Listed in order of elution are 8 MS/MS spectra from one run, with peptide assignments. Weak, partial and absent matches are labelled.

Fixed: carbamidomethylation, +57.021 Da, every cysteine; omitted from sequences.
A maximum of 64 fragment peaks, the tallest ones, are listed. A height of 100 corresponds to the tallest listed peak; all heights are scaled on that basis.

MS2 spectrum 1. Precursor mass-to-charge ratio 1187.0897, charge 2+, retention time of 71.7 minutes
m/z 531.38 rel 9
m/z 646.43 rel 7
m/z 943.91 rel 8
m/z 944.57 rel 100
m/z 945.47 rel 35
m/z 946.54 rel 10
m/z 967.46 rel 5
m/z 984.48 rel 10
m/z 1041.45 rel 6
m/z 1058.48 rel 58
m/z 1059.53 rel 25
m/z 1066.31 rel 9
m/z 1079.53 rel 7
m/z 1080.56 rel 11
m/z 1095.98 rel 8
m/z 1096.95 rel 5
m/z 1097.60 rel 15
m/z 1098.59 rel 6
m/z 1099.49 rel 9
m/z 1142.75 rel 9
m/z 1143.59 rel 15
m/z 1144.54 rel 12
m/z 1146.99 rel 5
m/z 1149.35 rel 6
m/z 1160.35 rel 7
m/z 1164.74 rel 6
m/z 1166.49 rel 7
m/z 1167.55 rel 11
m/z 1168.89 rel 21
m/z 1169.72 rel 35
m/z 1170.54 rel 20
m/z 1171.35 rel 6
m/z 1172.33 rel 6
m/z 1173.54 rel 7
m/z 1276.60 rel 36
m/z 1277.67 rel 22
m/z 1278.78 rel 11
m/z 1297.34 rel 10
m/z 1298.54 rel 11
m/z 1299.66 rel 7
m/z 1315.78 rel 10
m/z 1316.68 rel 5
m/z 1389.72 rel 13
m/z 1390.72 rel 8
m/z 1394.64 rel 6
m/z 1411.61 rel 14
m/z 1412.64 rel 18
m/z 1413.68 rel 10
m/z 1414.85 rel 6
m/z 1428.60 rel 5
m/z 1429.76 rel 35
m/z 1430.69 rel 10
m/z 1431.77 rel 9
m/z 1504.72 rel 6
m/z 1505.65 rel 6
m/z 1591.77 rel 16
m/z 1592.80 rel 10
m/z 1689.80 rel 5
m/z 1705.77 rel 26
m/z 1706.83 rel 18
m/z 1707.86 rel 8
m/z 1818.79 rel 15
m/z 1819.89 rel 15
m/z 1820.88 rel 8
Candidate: IEQAILNSDLSMNPSNDGSVIR 0.99
Fragment annotation:
y5	531.38
y6 +D	646.43
y9 +PSN	944.57
y10 +N	1058.48
y12 +SM	1276.60
y13 +L	1389.72
y14 +D	1504.72
y15 +S	1591.77
y16 +N	1705.77
y17 +L	1818.79
y20²⁺ +QAI	1066.31
b9	984.48
b10 +L	1097.60
b12 +SM	1315.78
b13 +N	1429.76
y10-NH3	1041.45
b9-NH3	967.46
b10-H2O	1079.53
b10-NH3	1080.56
b11-H2O	1166.49
b11-NH3	1167.55
b13-H2O	1411.61
b13-NH3	1412.64
y9 M+1	945.47
y10 M+1	1059.53
b10 M+1	1098.59
y12 M+1	1277.67
b12 M+1	1316.68
y13 M+1	1390.72
b13-NH3 M+1	1413.68
b13 M+1	1430.69
y14 M+1	1505.65
y15 M+1	1592.80
y16 M+1	1706.83
y17 M+1	1819.89

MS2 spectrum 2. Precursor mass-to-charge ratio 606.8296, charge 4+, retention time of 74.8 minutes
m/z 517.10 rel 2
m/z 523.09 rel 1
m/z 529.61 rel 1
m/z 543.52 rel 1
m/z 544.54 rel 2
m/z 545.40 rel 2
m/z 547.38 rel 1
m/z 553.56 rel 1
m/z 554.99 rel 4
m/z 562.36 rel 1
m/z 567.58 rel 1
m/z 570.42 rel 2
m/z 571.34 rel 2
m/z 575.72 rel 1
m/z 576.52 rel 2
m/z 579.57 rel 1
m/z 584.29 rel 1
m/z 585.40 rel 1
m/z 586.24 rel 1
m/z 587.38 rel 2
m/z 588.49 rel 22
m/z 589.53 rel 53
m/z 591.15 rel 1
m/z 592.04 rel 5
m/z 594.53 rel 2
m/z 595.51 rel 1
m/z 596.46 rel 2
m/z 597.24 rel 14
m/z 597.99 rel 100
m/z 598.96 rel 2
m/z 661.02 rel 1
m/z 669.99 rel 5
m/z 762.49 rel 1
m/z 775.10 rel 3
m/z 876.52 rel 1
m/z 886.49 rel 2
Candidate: unknown

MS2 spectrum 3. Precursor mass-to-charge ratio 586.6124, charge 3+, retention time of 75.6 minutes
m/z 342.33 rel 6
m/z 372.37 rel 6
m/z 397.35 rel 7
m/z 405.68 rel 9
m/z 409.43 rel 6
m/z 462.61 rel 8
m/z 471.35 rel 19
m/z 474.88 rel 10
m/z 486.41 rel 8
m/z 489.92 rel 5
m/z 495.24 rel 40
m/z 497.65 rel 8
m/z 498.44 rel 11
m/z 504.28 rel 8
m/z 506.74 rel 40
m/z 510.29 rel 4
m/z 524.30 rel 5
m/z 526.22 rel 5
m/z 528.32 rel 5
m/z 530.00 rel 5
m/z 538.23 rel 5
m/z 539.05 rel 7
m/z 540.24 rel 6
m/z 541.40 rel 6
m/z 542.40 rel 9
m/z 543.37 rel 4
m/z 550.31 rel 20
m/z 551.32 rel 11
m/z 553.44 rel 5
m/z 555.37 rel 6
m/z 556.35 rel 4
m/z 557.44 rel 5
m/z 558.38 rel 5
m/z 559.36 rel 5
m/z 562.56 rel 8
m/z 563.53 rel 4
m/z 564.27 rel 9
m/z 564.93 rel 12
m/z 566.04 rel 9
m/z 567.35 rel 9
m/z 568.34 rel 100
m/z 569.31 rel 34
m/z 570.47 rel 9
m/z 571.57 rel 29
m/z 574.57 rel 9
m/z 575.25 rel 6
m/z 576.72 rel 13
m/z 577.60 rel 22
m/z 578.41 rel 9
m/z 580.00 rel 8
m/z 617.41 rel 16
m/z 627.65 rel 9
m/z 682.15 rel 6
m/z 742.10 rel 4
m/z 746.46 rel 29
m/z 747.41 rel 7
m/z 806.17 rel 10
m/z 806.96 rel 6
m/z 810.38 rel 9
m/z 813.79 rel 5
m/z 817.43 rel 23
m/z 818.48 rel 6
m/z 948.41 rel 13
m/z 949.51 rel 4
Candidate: NMHDLAQMAEIDLEK 0.99
Fragment annotation:
y4	504.28
y5 +I	617.41
y6 +E	746.46
y7 +A	817.43
y7²⁺	409.43
y8 +M	948.41
y8²⁺	474.88
y10²⁺ +AQ	574.57
b7	810.38
b7²⁺	405.68
b8²⁺ +M	471.35
b9²⁺ +A	506.74
b10²⁺ +E	571.57
y6 M+1	747.41
y7 M+1	818.48
y8 M+1	949.51

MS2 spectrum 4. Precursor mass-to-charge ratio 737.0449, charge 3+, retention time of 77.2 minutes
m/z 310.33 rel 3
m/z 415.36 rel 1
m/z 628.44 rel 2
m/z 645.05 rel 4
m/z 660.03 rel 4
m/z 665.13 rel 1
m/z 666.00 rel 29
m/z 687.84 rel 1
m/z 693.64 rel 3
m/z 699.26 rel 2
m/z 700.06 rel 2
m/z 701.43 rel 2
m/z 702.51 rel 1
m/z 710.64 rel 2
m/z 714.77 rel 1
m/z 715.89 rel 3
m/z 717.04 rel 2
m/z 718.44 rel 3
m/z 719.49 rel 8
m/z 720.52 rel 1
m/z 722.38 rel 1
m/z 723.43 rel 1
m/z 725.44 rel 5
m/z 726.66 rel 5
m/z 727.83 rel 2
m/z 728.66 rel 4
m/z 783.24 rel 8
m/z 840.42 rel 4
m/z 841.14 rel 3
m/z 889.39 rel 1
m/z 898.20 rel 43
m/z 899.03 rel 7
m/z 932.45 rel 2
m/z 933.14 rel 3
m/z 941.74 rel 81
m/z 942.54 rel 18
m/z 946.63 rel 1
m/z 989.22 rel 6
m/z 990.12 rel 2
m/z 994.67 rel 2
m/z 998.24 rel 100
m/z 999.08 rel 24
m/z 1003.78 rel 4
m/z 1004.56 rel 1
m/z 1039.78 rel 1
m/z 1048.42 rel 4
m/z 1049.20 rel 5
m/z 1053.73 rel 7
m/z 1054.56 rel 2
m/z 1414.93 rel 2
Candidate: LTISDDLGQTTLEVFKEDGK 0.90
Fragment annotation:
y14²⁺	783.24
y15²⁺ +D	840.42
y16²⁺ +D	898.20
y17²⁺ +S	941.74
y18²⁺ +I	998.24
y18³⁺	666.00
y19²⁺ +T	1048.42
b18²⁺	1003.78
y18-H2O²⁺	989.22
b3-H2O	310.33
b18-H2O²⁺	994.67

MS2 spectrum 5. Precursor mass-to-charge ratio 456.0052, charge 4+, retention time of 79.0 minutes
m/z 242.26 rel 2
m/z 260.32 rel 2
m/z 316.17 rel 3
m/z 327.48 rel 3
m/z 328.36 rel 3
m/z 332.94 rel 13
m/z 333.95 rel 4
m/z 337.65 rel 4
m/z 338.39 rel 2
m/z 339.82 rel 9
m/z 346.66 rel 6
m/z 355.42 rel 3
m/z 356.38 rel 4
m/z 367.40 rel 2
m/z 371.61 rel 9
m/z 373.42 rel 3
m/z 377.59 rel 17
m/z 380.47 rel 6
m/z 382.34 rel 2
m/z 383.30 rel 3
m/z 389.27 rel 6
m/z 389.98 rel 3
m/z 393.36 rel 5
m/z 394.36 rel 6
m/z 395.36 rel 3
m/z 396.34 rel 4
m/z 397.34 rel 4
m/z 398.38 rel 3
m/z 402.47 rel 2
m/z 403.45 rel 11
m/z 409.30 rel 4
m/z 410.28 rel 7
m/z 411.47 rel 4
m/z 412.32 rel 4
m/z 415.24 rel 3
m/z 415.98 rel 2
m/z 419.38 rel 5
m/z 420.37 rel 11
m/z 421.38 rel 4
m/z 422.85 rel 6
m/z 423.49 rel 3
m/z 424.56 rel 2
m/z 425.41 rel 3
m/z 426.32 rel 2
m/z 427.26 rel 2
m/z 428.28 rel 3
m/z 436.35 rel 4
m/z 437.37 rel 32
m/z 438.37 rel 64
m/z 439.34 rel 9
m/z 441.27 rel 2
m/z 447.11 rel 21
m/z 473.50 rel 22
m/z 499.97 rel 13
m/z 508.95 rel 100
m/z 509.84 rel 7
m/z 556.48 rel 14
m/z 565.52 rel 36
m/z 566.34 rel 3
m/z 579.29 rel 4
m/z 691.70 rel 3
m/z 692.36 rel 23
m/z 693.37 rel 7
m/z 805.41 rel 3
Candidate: DGKYDLIATVDKLELK 0.99
Fragment annotation:
y2 +LK	260.32
y3 +E	389.27
y8²⁺	473.50
y9²⁺ +A	508.95
y9³⁺	339.82
y10²⁺ +I	565.52
y10³⁺	377.59
b5	579.29
b6 +L	692.36
b7 +I	805.41
b7²⁺	403.45
b8²⁺ +A	438.37
y9-H2O²⁺	499.97
y10-H2O²⁺	556.48
b4-NH3	447.11
b6 M+1	693.37

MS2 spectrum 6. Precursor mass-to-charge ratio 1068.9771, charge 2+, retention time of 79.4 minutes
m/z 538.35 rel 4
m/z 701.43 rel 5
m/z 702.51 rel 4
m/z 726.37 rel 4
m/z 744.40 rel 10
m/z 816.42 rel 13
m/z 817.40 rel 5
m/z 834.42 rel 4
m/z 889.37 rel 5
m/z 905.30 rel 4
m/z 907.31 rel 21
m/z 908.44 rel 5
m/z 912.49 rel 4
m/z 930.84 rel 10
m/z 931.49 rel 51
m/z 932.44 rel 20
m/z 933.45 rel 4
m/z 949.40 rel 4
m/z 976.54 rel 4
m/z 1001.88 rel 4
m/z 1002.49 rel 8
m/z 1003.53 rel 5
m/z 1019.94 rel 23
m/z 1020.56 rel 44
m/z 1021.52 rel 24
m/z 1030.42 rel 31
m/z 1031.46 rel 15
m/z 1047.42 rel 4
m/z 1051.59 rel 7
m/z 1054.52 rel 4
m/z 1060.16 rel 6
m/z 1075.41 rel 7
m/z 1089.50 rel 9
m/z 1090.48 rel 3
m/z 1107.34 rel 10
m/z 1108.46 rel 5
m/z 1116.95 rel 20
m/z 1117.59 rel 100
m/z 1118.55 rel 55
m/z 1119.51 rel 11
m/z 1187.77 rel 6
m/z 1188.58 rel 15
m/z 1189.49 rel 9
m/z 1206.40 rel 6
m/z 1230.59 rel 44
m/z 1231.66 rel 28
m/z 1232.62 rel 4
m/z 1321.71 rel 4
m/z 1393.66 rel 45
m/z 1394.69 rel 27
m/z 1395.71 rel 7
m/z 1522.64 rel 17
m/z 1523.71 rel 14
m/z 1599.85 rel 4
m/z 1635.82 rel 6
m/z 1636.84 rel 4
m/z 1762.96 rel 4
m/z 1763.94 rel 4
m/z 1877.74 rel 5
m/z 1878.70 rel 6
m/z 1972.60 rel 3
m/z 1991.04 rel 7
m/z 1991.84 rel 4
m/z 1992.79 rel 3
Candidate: ADADELEYLSVDDYYDLK 0.99
Fragment annotation:
y4	538.35
y5 +Y	701.43
y6 +D	816.42
y7 +D	931.49
y8 +V	1030.42
y9 +S	1117.59
y10 +L	1230.59
y11 +Y	1393.66
y12 +E	1522.64
y13 +L	1635.82
b7	744.40
b8 +Y	907.31
b9 +L	1020.56
b10 +S	1107.34
b11 +V	1206.40
b12 +D	1321.71
b14 +DY	1599.85
b15 +Y	1762.96
b16 +D	1877.74
b17 +L	1991.04
b7-H2O	726.37
b8-H2O	889.37
b9-H2O	1002.49
b10-H2O	1089.50
b11-H2O	1188.58
precursor-H2O²⁺	1060.16
y6 M+1	817.40
b8 M+1	908.44
y7 M+1	932.44
b9-H2O M+1	1003.53
b9 M+1	1021.52
y8 M+1	1031.46
b10-H2O M+1	1090.48
b10 M+1	1108.46
y9 M+1	1118.55
b11-H2O M+1	1189.49
y10 M+1	1231.66
y11 M+1	1394.69
y12 M+1	1523.71
y13 M+1	1636.84
b15 M+1	1763.94
b16 M+1	1878.70

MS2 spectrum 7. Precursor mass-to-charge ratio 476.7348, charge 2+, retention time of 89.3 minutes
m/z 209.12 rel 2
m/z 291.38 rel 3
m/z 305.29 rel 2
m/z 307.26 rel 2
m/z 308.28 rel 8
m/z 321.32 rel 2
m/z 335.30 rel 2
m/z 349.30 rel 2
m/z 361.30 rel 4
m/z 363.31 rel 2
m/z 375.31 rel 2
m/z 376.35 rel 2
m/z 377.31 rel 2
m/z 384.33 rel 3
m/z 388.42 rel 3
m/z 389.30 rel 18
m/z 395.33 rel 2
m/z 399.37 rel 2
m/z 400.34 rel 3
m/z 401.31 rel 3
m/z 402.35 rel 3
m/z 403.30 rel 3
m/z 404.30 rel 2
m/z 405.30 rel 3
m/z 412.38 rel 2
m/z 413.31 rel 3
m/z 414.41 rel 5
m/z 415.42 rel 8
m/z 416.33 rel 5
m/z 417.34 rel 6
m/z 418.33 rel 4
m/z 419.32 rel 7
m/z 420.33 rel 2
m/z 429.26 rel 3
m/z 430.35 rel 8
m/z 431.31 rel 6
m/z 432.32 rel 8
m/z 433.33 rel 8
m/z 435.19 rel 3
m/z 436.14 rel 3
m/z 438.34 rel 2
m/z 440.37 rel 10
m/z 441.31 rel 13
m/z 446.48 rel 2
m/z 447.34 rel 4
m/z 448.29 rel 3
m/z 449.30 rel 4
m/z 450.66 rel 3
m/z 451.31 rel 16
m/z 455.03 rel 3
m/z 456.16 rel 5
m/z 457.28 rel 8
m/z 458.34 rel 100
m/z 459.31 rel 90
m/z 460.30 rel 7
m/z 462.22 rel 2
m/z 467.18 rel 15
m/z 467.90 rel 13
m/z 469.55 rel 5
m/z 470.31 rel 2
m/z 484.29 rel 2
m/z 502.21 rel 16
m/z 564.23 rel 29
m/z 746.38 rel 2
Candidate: TMGVLPFGM 0.90
Fragment annotation:
y4	451.31
y5 +L	564.23
b4	389.30
b5 +L	502.21
b7 +PF	746.38
b5-H2O	484.29
precursor-H2O²⁺	467.90

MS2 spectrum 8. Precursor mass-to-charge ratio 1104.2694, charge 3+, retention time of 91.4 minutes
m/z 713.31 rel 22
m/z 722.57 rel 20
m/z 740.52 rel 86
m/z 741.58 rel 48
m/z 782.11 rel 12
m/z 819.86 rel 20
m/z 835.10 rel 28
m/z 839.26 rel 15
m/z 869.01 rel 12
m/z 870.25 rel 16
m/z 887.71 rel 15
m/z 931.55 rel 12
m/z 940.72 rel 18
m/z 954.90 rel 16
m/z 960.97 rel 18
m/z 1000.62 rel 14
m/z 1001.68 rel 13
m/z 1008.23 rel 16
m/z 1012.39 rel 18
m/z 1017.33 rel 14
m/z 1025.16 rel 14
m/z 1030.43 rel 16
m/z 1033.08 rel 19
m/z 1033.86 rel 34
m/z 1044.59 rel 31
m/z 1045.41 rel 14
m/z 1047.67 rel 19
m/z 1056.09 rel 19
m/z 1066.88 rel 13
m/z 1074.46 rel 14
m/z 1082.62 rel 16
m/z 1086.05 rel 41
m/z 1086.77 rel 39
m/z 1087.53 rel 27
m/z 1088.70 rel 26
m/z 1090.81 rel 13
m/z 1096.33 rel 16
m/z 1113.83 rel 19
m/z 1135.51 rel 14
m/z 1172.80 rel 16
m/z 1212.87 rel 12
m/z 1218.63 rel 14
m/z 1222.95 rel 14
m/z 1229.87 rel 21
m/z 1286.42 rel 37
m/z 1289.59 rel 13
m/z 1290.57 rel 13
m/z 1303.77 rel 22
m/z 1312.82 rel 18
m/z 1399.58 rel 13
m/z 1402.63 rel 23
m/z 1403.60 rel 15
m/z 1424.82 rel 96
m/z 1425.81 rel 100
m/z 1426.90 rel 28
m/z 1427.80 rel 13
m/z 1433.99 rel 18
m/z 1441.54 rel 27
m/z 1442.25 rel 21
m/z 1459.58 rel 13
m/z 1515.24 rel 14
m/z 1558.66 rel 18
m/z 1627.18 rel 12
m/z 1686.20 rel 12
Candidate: VDTDKEQDISSAIGVQSLPTILFIPVDGKPK 0.90
Fragment annotation:
y7	740.52
y9 +FI	1000.62
y10 +L	1113.83
y13 +PTI	1424.82
b8	931.55
b9 +I	1044.59
b11 +SS	1218.63
b12 +A	1289.59
b13 +I	1402.63
b14 +G	1459.58
b15 +V	1558.66
b17²⁺ +QS	887.71
b23²⁺	1229.87
b24²⁺ +I	1286.42
y7-H2O	722.57
b16-H2O²⁺	835.10
y21²⁺ or b21-H2O²⁺	1090.81
y7 M+1	741.58
b9 M+1	1045.41
b12 M+1	1290.57
b13 M+1	1403.60
y13 M+1	1425.81

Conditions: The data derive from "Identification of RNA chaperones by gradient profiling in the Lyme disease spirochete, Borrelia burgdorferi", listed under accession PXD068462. This one is from Borreliella burgdorferi. Gradient profiling of Borrelia burgdorferi lysate on a glycerol gradient to find RNA-binding proteins that co-sediment with small RNAs and nascent mRNAs. Proteins in each gradient fraction of one lysate were identified by label-free LC-MS/MS; candidate proteins were then tested for RNA chaperone activity in vitro. Cell lysate separated on 10-40% glycerol gradient into 20 fractions; filter-aided SDS/urea digestion with trypsin, C18 desalting; nanoAcquity BEH C18 nanoLC, LTQ Orbitrap Velos, top-10 data-dependent CID, label-free. The sample: run type: fraction series; strain: B31-5A4; material: cell lysate; medium: BSK-II medium; extract: glycerol gradient 10-40% fraction; fraction: fraction 1. The peptides result from digestion with trypsin. Instrument: LTQ Orbitrap Velos; fragmentation: CID. Fragment masses are of low resolution, good to about 0.5 m/z.